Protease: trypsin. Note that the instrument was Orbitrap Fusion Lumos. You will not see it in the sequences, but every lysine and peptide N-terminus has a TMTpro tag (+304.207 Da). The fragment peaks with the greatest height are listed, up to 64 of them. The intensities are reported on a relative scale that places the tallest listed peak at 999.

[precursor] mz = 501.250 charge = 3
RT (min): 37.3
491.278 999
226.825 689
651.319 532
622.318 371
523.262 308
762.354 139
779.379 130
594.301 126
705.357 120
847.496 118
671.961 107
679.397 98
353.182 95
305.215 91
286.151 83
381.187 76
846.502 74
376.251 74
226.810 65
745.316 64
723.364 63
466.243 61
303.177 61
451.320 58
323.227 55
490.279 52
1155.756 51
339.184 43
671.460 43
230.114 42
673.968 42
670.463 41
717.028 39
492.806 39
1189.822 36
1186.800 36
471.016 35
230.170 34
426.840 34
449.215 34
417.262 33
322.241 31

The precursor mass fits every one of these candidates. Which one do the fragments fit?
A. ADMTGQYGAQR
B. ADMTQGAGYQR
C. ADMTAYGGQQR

B (ADMTQGAGYQR). Tally of matched b and y ions: 7 for A, 10 for B and 6 for C.

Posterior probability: 99%
Annotated peaks:
230.114 → internal-TQ
286.151 → y2-NH3
303.177 → y2
305.215 → intact tag
376.251 → b1
449.215 → y3-NH3
466.243 → y3
491.278 → b2
523.262 → y4
594.301 → y5
622.318 → b3
651.319 → y6
705.357 → b4-H2O
723.364 → b4
762.354 → y7-NH3
779.379 → y7